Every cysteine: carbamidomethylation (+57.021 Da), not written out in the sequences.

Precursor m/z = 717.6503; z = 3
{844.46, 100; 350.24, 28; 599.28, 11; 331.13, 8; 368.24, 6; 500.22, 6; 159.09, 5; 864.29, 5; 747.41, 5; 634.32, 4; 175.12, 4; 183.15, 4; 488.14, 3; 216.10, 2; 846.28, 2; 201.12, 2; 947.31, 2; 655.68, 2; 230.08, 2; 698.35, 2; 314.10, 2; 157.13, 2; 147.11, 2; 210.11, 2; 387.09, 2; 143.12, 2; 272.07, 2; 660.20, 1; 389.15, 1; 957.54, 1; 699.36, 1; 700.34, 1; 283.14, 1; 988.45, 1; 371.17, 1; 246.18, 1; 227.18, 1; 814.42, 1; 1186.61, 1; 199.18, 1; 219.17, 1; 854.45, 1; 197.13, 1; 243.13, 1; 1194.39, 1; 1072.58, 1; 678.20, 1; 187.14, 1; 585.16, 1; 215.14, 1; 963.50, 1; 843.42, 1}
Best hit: ECDTDGWTNDIPICEVVK
Posterior probability: 99%
Elemental formula: C90H139N23O34S2 | Theoretical neutral mass: 2149.9296 Da | Matched intensity: 70% | Backbone bonds with an ion: 10 of 17 | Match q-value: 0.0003 | From protein: Complement factor H (CFH, P08603) | Position in protein: 128-145 | Species: Homo sapiens | Observed mass: 2149.929 Da
Labelled peaks: 147.11 y1 | 159.09 imm. W | 216.10 internal TN | 230.08 internal ND | 246.18 y2 | 272.07 b2-H2O | 331.13 internal TND | 371.17 internal PIC | 387.09 b3-H2O | 389.15 internal CEV | 488.14 b4-H2O | 500.22 internal PICE | 599.28 internal PICEV | 634.32 y5 | 660.20 b6-H2O | 678.20 b6 | 747.41 y6 | 844.46 y7 | 846.28 b7-H2O | 864.29 b7 | 947.31 b8-H2O | 957.54 y8 | 1072.58 y9 | 1186.61 y10 | 1194.39 b10

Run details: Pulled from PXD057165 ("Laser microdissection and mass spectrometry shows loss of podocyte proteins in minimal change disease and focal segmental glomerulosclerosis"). Material from Homo sapiens was analysed. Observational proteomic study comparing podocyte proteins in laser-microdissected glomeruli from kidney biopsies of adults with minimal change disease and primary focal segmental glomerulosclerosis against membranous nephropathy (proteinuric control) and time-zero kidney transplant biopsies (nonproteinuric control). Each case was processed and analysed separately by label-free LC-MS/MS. Sample details: material: kidney glomeruli (laser-microdissected, FFPE biopsy); clinical group: membranous nephropathy. Proteolysis: trypsin. The mass spectrometer was Q Exactive.